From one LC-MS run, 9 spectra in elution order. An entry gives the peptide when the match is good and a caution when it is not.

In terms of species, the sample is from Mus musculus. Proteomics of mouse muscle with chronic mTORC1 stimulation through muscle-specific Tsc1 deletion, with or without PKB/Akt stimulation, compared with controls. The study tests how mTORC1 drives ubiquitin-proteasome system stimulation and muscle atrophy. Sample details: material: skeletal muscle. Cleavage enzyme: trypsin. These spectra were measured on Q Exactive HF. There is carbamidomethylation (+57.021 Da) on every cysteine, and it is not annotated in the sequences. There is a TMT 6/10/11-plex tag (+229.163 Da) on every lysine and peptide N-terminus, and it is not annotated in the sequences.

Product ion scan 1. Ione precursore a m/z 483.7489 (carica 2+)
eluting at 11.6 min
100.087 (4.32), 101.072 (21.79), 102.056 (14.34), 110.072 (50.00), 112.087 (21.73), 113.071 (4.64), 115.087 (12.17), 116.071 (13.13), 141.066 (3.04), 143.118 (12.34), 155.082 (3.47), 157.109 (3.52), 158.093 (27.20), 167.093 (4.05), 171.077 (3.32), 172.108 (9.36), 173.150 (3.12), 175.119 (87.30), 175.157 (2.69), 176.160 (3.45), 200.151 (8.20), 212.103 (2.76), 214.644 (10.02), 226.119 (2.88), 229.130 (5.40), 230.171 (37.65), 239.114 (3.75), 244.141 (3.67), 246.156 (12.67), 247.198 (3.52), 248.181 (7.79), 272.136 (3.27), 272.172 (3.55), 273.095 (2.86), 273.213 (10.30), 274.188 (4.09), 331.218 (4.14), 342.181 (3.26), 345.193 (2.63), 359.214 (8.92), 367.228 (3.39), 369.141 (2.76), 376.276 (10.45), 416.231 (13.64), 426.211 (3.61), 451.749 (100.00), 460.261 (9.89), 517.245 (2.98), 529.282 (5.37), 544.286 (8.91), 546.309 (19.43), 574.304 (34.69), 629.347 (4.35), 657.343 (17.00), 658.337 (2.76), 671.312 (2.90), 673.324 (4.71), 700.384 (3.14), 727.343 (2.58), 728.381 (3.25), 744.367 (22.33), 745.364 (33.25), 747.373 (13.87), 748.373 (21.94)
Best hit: no confident match

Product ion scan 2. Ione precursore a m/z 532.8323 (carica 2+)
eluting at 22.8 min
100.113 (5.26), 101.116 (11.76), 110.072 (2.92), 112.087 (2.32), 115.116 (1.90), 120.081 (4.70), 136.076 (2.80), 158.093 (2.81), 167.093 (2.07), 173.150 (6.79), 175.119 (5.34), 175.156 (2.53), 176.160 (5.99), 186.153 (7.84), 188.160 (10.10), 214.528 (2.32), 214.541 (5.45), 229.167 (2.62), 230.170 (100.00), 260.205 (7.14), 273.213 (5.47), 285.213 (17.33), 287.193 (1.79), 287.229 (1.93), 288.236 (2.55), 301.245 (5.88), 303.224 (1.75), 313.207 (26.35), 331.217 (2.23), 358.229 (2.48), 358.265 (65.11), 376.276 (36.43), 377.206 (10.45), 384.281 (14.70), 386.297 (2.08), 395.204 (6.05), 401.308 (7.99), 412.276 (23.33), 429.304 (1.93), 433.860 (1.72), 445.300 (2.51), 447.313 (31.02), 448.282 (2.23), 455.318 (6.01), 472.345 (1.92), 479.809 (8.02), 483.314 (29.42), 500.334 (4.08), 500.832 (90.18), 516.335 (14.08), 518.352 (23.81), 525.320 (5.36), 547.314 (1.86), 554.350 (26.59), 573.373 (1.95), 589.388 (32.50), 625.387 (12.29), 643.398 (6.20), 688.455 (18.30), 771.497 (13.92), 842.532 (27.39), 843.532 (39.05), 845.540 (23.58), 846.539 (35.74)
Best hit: unidentified

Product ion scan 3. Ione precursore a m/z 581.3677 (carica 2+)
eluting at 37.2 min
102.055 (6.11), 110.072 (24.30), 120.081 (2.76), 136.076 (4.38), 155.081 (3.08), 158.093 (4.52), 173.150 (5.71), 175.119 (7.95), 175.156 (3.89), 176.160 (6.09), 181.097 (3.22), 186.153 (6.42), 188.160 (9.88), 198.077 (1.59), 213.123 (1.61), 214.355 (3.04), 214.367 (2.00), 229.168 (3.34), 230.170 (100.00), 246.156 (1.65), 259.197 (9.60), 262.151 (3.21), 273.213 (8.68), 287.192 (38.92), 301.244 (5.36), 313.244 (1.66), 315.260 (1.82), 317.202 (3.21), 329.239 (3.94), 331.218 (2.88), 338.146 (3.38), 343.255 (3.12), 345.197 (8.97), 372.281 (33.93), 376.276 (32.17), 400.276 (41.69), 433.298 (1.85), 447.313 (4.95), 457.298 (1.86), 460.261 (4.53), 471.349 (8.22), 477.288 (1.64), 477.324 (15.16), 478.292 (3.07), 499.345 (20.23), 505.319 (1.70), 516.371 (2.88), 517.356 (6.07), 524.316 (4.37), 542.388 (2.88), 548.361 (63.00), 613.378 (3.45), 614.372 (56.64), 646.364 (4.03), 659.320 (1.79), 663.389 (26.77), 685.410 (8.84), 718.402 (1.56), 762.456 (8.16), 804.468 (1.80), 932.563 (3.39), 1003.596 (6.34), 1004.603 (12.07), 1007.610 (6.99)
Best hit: unknown

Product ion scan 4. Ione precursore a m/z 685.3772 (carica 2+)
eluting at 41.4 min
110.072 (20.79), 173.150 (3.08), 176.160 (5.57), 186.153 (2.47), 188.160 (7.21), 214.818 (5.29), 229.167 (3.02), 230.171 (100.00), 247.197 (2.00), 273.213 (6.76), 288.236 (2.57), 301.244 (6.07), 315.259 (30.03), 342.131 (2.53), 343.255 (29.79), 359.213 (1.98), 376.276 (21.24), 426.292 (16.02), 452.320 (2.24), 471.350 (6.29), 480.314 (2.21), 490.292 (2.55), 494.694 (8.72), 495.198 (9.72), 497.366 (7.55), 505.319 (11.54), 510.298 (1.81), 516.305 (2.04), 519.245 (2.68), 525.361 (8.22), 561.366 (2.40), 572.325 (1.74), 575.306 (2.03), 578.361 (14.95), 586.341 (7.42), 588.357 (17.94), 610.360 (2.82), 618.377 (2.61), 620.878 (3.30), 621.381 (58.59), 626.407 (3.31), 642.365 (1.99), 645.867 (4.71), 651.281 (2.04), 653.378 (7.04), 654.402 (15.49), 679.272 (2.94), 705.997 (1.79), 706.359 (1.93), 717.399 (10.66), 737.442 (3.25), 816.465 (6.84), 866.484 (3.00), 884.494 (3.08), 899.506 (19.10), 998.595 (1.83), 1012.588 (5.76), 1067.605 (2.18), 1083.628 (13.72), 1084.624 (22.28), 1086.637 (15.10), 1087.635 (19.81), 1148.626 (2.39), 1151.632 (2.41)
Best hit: unassigned

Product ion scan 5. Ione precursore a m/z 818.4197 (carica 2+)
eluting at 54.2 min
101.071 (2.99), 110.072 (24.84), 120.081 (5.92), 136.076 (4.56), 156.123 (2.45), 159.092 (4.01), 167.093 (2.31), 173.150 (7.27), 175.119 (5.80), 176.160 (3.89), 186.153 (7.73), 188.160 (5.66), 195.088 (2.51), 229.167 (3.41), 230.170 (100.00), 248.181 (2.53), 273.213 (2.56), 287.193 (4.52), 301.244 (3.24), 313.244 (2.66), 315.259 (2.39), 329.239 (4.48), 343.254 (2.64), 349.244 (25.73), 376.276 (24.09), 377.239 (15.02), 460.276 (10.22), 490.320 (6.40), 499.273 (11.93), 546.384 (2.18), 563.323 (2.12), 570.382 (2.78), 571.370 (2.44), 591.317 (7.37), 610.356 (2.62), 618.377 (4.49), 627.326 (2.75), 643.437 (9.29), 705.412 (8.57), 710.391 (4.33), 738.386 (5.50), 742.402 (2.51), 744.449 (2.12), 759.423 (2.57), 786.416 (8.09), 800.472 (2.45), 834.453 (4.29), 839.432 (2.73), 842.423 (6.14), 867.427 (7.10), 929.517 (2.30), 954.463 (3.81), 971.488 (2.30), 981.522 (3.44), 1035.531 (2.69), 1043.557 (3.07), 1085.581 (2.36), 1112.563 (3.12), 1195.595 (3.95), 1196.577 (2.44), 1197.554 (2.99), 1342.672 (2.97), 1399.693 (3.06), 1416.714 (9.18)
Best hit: unknown

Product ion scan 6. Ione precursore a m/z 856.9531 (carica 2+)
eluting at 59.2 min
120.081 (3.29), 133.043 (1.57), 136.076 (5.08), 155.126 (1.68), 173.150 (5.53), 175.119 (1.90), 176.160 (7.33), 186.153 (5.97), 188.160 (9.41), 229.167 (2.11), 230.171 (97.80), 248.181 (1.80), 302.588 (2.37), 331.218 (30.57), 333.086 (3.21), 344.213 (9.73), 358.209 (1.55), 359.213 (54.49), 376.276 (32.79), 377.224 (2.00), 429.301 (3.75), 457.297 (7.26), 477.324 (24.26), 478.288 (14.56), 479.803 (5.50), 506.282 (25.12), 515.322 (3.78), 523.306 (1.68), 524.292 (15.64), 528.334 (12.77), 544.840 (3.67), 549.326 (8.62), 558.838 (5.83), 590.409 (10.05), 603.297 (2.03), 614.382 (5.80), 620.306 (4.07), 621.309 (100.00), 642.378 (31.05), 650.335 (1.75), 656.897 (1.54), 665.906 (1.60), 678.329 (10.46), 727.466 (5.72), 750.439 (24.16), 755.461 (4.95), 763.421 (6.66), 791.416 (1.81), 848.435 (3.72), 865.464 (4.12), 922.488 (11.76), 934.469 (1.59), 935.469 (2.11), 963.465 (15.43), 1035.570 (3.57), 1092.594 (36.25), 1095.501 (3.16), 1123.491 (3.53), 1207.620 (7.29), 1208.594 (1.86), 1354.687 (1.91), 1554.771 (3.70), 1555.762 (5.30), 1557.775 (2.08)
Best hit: no reliable match

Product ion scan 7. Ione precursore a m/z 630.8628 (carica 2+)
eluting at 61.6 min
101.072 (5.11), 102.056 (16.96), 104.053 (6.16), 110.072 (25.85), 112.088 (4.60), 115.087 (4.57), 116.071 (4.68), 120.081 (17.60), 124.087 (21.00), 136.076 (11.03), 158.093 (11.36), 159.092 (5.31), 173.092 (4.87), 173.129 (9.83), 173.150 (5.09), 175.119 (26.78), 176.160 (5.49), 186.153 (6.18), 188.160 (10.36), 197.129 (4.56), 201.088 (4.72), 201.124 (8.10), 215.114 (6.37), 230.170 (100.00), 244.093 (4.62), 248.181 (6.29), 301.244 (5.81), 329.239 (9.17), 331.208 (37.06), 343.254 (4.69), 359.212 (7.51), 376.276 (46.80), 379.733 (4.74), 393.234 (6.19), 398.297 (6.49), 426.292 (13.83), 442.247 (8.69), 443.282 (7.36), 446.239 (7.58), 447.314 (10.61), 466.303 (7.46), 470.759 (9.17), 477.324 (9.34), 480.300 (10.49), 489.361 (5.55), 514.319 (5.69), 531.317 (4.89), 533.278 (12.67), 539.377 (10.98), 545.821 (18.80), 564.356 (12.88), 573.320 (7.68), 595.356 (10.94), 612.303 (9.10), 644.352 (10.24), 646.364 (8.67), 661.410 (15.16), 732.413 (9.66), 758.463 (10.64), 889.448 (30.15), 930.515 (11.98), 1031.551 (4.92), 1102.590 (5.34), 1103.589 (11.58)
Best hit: unassigned

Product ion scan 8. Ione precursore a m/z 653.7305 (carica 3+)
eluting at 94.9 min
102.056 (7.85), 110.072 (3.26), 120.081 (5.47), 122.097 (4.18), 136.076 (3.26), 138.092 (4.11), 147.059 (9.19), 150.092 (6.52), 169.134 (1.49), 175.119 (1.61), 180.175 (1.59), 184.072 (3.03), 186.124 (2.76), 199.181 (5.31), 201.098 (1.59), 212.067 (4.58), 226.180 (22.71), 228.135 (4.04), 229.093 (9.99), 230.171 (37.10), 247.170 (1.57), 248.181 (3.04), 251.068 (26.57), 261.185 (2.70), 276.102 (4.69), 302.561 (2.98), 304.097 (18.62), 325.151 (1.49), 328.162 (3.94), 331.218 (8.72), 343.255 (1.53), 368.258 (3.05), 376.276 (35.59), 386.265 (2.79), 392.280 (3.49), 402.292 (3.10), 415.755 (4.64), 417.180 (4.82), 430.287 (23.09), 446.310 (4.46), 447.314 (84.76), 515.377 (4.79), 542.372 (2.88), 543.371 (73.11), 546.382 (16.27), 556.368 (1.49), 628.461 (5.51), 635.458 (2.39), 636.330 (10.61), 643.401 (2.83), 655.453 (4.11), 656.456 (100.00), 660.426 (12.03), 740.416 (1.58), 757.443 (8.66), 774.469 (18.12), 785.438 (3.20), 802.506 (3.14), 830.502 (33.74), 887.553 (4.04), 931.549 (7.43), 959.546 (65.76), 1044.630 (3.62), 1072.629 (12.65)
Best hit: unknown

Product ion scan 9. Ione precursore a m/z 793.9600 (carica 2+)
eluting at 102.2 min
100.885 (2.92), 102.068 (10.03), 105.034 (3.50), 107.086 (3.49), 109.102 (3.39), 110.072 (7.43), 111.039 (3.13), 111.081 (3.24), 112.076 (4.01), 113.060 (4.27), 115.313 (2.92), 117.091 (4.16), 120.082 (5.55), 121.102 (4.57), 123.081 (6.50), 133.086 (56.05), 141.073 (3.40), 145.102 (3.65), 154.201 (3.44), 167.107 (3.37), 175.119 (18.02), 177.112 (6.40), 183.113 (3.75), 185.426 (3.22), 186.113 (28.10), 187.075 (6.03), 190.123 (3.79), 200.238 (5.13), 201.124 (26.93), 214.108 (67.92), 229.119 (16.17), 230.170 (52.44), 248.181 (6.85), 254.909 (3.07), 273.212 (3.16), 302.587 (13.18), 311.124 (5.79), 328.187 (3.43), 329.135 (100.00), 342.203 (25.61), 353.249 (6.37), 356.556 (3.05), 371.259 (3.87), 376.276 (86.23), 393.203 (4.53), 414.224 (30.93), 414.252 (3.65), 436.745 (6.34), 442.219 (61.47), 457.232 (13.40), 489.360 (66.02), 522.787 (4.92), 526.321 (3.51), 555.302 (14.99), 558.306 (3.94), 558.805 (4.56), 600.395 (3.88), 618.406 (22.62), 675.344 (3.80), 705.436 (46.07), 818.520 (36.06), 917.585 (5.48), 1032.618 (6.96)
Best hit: unidentified